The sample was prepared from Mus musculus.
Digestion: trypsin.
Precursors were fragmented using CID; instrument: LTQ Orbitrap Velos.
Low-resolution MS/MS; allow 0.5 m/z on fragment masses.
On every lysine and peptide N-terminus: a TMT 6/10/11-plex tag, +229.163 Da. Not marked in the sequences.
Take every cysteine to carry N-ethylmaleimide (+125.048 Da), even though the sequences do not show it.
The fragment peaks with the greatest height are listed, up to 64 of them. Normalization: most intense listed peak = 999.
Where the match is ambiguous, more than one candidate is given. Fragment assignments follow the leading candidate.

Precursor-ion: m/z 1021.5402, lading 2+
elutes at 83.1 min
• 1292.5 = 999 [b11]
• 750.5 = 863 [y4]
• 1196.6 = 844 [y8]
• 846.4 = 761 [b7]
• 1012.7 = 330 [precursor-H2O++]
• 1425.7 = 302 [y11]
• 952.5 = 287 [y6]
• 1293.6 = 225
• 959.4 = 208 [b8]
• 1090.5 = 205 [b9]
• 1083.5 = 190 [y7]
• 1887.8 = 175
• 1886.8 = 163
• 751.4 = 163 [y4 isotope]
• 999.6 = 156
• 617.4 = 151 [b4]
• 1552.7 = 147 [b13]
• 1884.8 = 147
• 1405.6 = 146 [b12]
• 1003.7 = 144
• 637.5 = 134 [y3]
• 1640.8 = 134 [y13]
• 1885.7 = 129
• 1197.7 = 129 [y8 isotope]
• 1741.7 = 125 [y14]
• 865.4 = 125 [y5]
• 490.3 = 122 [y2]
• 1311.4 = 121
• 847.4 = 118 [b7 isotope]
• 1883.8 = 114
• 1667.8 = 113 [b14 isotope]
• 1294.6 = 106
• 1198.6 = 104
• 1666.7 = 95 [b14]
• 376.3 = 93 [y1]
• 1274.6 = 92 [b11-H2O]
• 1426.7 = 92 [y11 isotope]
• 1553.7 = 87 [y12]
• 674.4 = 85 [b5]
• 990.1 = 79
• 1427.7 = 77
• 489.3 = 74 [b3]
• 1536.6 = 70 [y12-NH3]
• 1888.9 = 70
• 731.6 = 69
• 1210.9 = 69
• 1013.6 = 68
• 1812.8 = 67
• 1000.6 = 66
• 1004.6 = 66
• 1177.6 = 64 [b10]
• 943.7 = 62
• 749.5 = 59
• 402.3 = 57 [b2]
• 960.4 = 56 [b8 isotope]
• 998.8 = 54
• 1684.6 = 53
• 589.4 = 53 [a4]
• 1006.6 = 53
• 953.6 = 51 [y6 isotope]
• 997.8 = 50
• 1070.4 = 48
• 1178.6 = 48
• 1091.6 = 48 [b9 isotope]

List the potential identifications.
- ATSQGGDLMSDLFNK, firm